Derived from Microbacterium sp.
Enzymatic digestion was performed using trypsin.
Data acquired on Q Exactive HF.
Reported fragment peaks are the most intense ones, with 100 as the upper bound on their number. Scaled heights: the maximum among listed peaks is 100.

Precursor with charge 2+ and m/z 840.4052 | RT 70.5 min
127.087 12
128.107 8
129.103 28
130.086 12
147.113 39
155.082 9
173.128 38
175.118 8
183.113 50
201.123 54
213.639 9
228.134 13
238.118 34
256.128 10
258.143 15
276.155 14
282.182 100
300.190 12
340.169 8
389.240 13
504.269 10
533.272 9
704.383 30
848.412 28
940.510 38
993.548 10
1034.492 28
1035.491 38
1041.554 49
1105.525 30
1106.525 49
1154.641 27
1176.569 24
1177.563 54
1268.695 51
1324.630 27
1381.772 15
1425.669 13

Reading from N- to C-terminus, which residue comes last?
Arginine, symbol R.

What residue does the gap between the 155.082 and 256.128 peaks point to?
The distance between the peaks is 101.046, which fits the residue mass of threonine (T), 101.048.

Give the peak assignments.
175.118 = y1, 533.272 = y4, 848.412 = y7, 1034.492 = y8, 1105.525 = y9, 1176.569 = y10, 155.082 = b2, 256.128 = b3, 238.118 = b3-H2O, 127.087 = a2, 228.134 = a3

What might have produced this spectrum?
{"GPTTFAAWSEVTEQR": 0.99}
Probable co-eluting peptide: VTVLNLTVHSIDIEK [z=2] - 147.113 = y1, 201.123 = b2, 276.155 = y2, 300.190 = b3, 389.240 = y3, 504.269 = y4, 704.383 = y6, 940.510 = y8, 1041.554 = y9, 1154.641 = y10, 1381.772 = y12